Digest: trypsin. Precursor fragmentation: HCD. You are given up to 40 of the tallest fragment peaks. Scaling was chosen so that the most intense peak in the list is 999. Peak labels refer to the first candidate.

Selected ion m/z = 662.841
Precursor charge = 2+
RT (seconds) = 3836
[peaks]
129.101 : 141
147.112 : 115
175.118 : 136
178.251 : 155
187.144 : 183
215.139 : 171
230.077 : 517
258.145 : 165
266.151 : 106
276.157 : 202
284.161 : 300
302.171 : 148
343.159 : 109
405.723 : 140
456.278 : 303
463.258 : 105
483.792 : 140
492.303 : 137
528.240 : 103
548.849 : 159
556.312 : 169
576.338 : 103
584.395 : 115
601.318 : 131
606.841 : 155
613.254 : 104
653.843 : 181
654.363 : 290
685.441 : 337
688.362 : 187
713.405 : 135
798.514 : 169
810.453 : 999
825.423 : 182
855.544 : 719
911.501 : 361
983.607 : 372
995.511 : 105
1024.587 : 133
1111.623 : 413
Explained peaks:
m/z 129.101: y1-H2O
m/z 147.112: y1
m/z 258.145: y2-H2O
m/z 276.157: y2
m/z 302.171: a3
m/z 601.318: y5
m/z 653.843: p-H2O++
m/z 688.362: y6
m/z 825.423: y7
m/z 995.511: y9
Candidates:
  ETVGIHSPIDEK [almost certain, 99%]
Intensity explained: 17%
Backbone bonds with an ion: 6 of 11
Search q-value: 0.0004
Residues whose order the peaks leave open: E1-V3, G4-I5, P8-D10